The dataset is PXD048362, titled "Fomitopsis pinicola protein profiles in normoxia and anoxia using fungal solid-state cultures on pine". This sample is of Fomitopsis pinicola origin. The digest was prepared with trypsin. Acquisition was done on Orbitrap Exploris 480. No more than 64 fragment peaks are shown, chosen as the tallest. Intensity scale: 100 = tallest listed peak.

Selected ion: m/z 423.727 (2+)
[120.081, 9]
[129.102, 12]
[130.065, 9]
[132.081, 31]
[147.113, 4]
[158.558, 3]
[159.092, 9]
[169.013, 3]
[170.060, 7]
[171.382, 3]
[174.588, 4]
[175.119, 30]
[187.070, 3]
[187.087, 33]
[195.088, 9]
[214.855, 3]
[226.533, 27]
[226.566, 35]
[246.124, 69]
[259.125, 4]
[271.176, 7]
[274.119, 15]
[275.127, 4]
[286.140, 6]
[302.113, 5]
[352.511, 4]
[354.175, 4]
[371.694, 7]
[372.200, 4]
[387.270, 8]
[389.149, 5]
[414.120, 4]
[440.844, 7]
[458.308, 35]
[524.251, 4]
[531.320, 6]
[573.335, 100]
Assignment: SWDAVLR
Match confidence: 90%
PTMs: none | Chemical formula: C38H59N11O11 | Calculated monoisotopic mass: 845.4396 Da | Share of listed intensity explained: 56% | Bond coverage: 4 of 6 | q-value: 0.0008 | Order not fixed by the main ion series: S1-W2, V5-L6
Peak labels:
y1: 175.119
y3: 387.270
y4: 458.308
y5: 573.335
b2: 274.119
b3: 389.149
y2-NH3: 271.176
y6-NH3 2+: 371.694
a2: 246.124
int DA: 187.070
int DAV: 286.140
int WD: 302.113
immonium W: 159.092